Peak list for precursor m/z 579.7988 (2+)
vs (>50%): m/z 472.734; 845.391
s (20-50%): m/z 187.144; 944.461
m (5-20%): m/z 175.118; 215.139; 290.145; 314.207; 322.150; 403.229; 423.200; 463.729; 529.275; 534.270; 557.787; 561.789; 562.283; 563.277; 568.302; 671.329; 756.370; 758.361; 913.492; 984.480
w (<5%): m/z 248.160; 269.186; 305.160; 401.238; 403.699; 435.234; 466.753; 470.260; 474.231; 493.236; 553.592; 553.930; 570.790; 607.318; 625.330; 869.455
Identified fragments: 175.118: y(1) +R | 290.145: y(2) +D | 403.229: y(3) +I | 534.270: y(4) +M | 671.329: y(5) +H | 758.361: y(6) +S | 845.391: y(7) +S | 423.200: y(7) 2+ | 944.461: y(8) +V | 472.734: y(8) 2+ | 529.275: y(9) 2+ +L | 215.139: b(2) +TL | 314.207: b(3) +V | 401.238: b(4) +S | 625.330: b(6) +SH | 756.370: b(7) +M | 869.455: b(8) +I | 435.234: b(8) 2+ | 984.480: b(9) +D | 463.729: y(8)-H2O 2+ | 470.260: b(5)-H2O | 607.318: b(6)-H2O | 187.144: a(2) | 570.790: prec-H2O 2+
Match: TLVSSHMIDR
Assignment confidence: firm, 99%
Molecular formula: C48H83N15O16S; Precursor mass error: -2.8 ppm; Matched intensity: 82%; Bond coverage: 9 of 9; Observed mass: 1157.583 Da; Order not fixed by the main ion series: none

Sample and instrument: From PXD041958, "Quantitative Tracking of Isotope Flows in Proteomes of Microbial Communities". The sample: organism: acid mine drainage microbial community; material: biofilm; time: time point 0; setting: laboratory bioreactor, 40 °C, aerobic. Digestion: trypsin. Spectra from LTQ Orbitrap Velos, fragmentation method CID.